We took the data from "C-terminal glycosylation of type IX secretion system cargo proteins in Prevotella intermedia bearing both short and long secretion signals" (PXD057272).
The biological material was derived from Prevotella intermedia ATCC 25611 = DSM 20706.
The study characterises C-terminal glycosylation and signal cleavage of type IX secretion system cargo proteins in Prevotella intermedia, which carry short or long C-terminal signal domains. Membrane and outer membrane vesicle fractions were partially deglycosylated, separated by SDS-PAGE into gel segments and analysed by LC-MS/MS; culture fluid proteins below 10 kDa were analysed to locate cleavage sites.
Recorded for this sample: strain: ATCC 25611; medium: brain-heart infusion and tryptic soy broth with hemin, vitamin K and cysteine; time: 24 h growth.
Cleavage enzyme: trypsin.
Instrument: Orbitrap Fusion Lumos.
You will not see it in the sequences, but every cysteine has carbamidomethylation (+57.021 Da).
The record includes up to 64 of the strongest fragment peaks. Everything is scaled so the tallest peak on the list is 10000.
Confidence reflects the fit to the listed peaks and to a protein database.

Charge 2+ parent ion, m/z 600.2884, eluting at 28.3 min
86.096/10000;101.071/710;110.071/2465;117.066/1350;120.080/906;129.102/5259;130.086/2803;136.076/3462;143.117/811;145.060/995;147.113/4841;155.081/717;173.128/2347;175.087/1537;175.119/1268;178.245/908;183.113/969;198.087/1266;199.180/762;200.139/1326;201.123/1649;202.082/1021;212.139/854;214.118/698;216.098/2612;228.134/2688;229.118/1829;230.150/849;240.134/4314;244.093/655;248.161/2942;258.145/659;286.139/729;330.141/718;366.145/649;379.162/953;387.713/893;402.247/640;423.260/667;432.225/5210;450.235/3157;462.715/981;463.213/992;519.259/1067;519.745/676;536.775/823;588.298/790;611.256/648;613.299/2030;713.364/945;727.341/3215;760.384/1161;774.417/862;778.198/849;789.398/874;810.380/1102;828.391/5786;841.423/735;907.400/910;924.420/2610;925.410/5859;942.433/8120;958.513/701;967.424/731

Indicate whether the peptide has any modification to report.
Yes, the peptide bears oxidation on W8.

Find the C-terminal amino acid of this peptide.
It is lysine (K).

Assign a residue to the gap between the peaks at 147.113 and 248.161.
The step is 101.048; threonine (T) has residue mass 101.048 and matches it.

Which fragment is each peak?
{"y1 +K": 147.11, "y2 +T": 248.16, "y3 +W[Oxidation]": 450.24, "y4 +Y": 613.30, "y5 +N": 727.34, "y6 +T": 828.39, "y7 +N": 942.43, "b2 +GS": 145.06, "b3 +L": 258.15, "y1-H2O": 129.10, "y1-NH3": 130.09, "y3-H2O": 432.23, "y6-H2O": 810.38, "y7-H2O": 924.42, "y7-NH3": 925.41, "y7-H2O++": 462.72, "y8-H2O++": 519.26, "y8-NH3++": 519.75, "b3-H2O": 240.13, "a2": 117.07, "a3": 230.15, "internal SL-CO": 173.13, "internal SL-H2O": 183.11, "internal NT-H2O": 198.09, "internal LN-CO": 200.14, "internal SL": 201.12, "internal NT": 216.10, "internal LN": 228.13, "internal NTN": 330.14, "internal YW[Oxidation]": 366.15, "internal TNY": 379.16, "immonium L/I": 86.10, "immonium Y": 136.08, "y7-H2O++ isotope": 463.21}

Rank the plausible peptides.
GSLNTNYW[Oxidation]TK, 90%

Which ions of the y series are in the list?
y1, y2, y3, y4, y5, y6 and y7.

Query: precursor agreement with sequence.
The calculated m/z is 600.2882, so the error is +0.3 ppm.

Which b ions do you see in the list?
b2 and b3.